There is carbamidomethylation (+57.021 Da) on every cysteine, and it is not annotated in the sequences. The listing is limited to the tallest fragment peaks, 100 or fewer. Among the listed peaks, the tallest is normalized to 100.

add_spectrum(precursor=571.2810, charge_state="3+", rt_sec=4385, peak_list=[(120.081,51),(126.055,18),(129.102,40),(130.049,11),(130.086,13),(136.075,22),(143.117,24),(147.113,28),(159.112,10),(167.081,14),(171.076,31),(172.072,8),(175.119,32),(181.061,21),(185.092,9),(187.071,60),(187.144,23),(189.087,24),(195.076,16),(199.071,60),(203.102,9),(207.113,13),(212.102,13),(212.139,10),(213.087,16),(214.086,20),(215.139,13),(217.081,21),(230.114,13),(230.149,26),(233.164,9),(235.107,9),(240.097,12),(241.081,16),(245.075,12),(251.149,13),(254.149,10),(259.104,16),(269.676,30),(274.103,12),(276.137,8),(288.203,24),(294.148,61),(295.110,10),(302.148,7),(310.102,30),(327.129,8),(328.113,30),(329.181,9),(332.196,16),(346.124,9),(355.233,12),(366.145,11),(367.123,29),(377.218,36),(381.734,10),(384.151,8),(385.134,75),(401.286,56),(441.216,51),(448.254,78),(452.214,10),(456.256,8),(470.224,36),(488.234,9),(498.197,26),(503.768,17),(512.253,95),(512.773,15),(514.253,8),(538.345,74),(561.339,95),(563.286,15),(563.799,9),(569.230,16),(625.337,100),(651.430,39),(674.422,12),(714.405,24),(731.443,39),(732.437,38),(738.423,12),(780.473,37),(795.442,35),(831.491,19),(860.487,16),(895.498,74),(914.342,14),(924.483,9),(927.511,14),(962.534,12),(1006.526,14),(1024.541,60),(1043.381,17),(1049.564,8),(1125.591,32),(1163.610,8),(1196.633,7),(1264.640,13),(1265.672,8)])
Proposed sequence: QESGNATEDELHLLR, 99%
Modifications: none
Theoretical neutral mass: 1710.8173 Da
Matched intensity: 35%
Cleavages seen: 10 of 14
Source protein: Acyl-CoA dehydrogenase family member 11 (MEDL_67430, A0A8S3VH60)
Position in protein: 217-231
Organism: Mytilus edulis
Measured neutral mass: 1710.821 Da
Order not fixed by the main ion series: Q1-N5
Peak identities: {"y(1)": 175.119, "y(2)": 288.203, "y(3)": 401.286, "y(4)": 538.345, "y(4)++": 269.676, "y(5)": 651.430, "y(6)": 780.473, "y(7)": 895.498, "y(7)++": 448.254, "y(8)": 1024.541, "y(8)++": 512.773, "y(9)": 1125.591, "y(10)": 1196.633, "y(6)-H2O++": 381.734, "y(8)-H2O": 1006.526, "y(8)-H2O++": 503.768, "b(2)-H2O": 240.097, "b(2)-NH3": 241.081, "b(3)-H2O": 327.129, "b(3)-NH3": 328.113, "b(4)-H2O": 384.151, "b(4)-NH3": 385.134, "b(5)-H2O": 498.197, "b(6)-H2O": 569.230, "b(9)-H2O": 914.342, "b(10)-H2O": 1043.381, "a(2)": 230.114, "internal-SGN": 259.104, "internal-ESG": 274.103}
Likely interfering peptide: ESEGIIAFM(+15.99)K (2+, m/z 570.78): y(1) 147.113, b(2) 217.081, y(2) 294.148, b(3) 346.124, y(3) 441.216, y(4) 512.253, y(5) 625.337, y(6) 738.423, y(7) 795.442, y(8) 924.483

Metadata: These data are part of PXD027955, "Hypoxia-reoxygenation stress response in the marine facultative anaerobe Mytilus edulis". The specimen is from Mytilus edulis. Sample conditions: material: digestive gland mitochondria; extract: phosphoprotein enrichment; treatment: hypoxia-reoxygenation (10 min anoxia, 15 min reoxygenation). The protease here was trypsin. Acquisition instrument: Q Exactive.